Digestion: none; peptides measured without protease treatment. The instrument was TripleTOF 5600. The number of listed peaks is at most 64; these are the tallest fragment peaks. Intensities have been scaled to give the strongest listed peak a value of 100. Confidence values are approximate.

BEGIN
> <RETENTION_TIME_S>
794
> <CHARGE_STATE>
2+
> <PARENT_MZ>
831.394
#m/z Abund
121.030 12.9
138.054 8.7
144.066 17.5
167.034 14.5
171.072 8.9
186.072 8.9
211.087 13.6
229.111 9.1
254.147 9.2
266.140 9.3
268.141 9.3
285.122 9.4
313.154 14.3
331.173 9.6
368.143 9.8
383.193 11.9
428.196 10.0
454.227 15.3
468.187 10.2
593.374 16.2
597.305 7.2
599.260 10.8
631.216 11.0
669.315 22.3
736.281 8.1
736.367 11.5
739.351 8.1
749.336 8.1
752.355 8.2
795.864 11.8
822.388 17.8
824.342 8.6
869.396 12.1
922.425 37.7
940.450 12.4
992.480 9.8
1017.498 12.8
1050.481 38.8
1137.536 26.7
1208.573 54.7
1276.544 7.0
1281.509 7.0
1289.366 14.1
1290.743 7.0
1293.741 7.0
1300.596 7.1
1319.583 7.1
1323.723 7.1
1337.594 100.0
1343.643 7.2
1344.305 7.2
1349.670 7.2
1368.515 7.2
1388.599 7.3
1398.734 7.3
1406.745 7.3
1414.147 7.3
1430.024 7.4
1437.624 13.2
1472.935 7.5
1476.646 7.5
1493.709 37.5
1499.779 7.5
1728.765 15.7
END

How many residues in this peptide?
19 residues long.

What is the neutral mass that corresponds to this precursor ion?
1660.773 Da, obtained as 2 × (m/z − 1.00728).

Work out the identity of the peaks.
internal PGV 254.147
internal PGVE 383.193
b5 454.227
b8 669.315
y8 736.367
y18++ 795.864
p-H2O++ 822.388
y10 922.425
y12 1050.481
y13 1137.536
y14 1208.573
y15-H2O 1319.583
y15 1337.594
y17-NH3 1476.646
y17 1493.709

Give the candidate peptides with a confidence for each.
APGVEASGAGEARASTGSS, probability 0.99

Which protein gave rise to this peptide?
Tumor necrosis factor receptor superfamily member 1B (TNFRSF1B, P20333), residues 350 to 368.